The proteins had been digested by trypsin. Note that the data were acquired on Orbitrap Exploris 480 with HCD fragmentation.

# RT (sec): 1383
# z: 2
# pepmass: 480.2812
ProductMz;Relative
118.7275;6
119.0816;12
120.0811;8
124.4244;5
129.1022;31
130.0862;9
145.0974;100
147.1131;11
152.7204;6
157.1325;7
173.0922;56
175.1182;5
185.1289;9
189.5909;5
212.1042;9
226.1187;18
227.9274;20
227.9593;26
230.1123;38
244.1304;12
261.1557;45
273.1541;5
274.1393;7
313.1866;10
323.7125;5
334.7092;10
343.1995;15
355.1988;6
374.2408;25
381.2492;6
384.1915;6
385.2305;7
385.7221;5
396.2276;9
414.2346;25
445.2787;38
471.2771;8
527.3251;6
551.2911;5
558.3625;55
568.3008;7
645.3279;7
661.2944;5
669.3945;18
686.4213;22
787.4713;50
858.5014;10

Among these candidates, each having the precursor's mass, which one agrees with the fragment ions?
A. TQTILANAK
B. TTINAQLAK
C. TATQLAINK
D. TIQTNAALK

Selected: C, TATQLAINK. The b and y ion matches total 3 for A, 2 for B, 10 for C and 3 for D.

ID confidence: 0.99
Peak assignments: 129.1022 [y_1-H2O] | 130.0862 [y_1-NH3] | 145.0974 [a_2] | 147.1131 [y_1] | 157.1325 [internal LA-CO] | 173.0922 [b_2] | 185.1289 [internal LA] | 212.1042 [internal TQ-H2O] | 230.1123 [internal TQ] | 244.1304 [y_2-NH3] | 261.1557 [y_2] | 274.1393 [b_3] | 313.1866 [internal QLA] | 343.1995 [internal TQL] | 374.2408 [y_3] | 384.1915 [b_4-H2O] | 385.2305 [y_7-H2O++] | 385.7221 [y_7-NH3++] | 414.2346 [internal ATQL] | 445.2787 [y_4] | 471.2771 [precursor-H2O++] | 558.3625 [y_5] | 669.3945 [y_6-NH3] | 686.4213 [y_6] | 787.4713 [y_7] | 858.5014 [y_8]